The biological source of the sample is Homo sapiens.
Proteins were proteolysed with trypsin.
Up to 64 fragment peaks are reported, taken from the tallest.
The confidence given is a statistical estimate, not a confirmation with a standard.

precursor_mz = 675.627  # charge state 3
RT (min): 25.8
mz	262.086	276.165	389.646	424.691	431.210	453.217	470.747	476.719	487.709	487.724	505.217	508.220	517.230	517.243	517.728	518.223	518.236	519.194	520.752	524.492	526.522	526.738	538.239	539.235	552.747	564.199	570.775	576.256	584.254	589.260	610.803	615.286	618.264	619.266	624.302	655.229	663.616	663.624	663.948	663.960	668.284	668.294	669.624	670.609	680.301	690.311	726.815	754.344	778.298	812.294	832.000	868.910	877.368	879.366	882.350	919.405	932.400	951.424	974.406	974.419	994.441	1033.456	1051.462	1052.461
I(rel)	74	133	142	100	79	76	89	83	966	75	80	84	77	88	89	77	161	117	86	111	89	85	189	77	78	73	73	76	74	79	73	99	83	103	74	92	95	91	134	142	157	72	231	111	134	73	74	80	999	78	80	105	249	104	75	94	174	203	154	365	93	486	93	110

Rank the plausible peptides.
EC[Carbamidomethyl]LQHPGGATPVC[Carbamidomethyl]VY[Phospho]TR
Probability: 0.99

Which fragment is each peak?
a(2) at 262.086 | y(2) at 276.165 | y(5)++ at 389.646 | y(7)++ at 487.709 | b(10)-H2O++ at 517.230 | b(10)-NH3++ at 517.728 | y(3) at 519.194 | y(8)++ at 538.239 | int(C[Carbamidomethyl]LQH) at 539.235 | b(12)-H2O++ at 615.286 | y(4) at 618.264 | b(12)++ at 624.302 | b(5) at 668.284 | precursor-H2O+++ at 669.624 | y(5) at 778.298 | y(6) at 877.368 | b(8) at 879.366 | b(9)-H2O at 932.400 | y(7) at 974.419 | b(10)-H2O at 1033.456 | b(10) at 1051.462 | b(10) iso1 at 1052.461